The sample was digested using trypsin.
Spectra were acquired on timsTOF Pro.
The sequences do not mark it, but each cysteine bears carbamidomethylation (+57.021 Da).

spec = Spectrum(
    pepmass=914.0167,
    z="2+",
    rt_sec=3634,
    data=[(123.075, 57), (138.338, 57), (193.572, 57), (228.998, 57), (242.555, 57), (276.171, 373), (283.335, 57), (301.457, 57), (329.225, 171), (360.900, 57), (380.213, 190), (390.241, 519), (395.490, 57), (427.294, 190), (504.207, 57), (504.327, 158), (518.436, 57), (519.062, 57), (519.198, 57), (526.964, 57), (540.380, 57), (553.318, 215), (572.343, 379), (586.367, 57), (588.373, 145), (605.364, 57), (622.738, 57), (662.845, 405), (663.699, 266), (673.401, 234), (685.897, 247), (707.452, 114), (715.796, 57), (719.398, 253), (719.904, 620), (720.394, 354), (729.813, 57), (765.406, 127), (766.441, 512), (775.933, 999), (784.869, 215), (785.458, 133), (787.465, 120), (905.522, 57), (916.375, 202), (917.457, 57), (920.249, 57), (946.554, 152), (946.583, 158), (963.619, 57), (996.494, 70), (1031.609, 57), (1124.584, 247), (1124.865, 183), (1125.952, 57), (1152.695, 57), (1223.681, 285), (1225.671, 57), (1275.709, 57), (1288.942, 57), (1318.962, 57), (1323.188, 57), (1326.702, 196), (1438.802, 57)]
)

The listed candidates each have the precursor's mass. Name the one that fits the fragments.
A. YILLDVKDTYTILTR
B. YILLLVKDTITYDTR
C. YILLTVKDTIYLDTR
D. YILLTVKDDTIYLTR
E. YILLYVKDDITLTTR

Answer: D
Matched b and y fragment ions: 7 for A, 4 for B, 8 for C, 12 for D and 4 for E.

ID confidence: 99%
Fragment ions:
y13++ 775.933
b12++ 719.904
b3+ 390.241
y6+ 766.441
y11++ 662.845
y2+ 276.171
y10+ 1223.681
y12++ 719.398
y9+ 1124.584
b8+ 946.554
y8+ 996.494
b5-H2O+ 586.367
b11+ 1275.709
b12+ 1438.802